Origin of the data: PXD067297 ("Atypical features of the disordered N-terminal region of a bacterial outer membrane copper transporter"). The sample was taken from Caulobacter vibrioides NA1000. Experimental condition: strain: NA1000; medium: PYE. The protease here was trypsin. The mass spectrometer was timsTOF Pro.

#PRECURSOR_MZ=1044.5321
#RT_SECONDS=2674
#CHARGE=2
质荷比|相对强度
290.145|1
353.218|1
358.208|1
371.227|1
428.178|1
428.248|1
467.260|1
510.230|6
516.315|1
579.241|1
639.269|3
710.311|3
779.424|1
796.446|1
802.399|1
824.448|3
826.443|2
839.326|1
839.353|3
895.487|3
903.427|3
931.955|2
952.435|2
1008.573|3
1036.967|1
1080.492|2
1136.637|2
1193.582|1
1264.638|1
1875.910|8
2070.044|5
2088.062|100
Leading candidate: IVASGGPELALQLEAEGYDR
Probability correct: 0.99
Modified residues: none
Chemical formula: C91H146N24O32
Calculated mass: 2087.0535 Da
Precursor mass error: -1.8 ppm
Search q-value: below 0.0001
Protein match: ATP-dependent transporter SufC (sufC, A0A0H3C8K7)
Protein positions: 224-243
Residues the ladder does not order: I1-V2, A3-S4, P7-L9, G17-Y18, D19-R20
Peak annotations: 290.15 [y2], 510.23 [y4], 639.27 [y5], 710.31 [y6], 839.35 [y7], 952.44 [y8], 1080.49 [y9], 1193.58 [y10], 802.40 [y14++], 1875.91 [y18], 371.23 [b4], 428.25 [b5], 824.45 [b9], 895.49 [b10], 1008.57 [b11], 1136.64 [b12], 353.22 [b4-H2O], 467.26 [b6-H2O], 2088.06 [prec]